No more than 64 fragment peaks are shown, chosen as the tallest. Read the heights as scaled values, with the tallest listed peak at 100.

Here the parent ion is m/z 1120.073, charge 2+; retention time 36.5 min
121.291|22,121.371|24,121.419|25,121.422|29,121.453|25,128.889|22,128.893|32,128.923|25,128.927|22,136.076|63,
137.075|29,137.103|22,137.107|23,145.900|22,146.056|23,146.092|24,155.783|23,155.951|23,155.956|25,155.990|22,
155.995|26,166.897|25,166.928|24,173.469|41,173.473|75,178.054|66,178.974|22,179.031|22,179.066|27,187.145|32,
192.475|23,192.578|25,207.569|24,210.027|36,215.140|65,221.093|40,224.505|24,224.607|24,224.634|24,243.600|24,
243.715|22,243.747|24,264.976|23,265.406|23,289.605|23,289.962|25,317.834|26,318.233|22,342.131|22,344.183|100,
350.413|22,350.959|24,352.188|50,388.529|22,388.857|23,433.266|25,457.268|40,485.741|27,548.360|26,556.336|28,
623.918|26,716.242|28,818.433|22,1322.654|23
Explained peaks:
ion	m/z
y3 +YGL	352.19
y12	1322.65
b2 +TL	215.14
b3 +E	344.18
b4 +I	457.27
b5 +V	556.34
b7 +DF	818.43
a2	187.15
internal PED	342.13
imm. Y	136.08
Candidate: TLEIVDFVSDKPEDLSVYGL (0.90)
Calculated mass: 2238.1307 Da | Intensity explained: 24% | Bonds covered: 7 of 19 | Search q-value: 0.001 | Observed mass: 2238.131 Da | Specificity: one end was not made by the enzyme | Residues whose order the peaks leave open: T1-L2, D6-F7, S9-V17, Y18-L20

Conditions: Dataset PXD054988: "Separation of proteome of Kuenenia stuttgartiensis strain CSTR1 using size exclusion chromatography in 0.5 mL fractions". The sample under study is from Candidatus Kuenenia stuttgartensis. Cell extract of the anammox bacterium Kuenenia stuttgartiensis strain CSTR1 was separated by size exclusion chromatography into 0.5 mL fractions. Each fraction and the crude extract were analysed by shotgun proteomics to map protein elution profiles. The sample: run type: fraction series; strain: CSTR1; material: cell extract; extract: size exclusion fraction F3 (0.5 mL); fraction: F3. Digestion: trypsin. Instrument used: Orbitrap Fusion. Fragmentation used: HCD.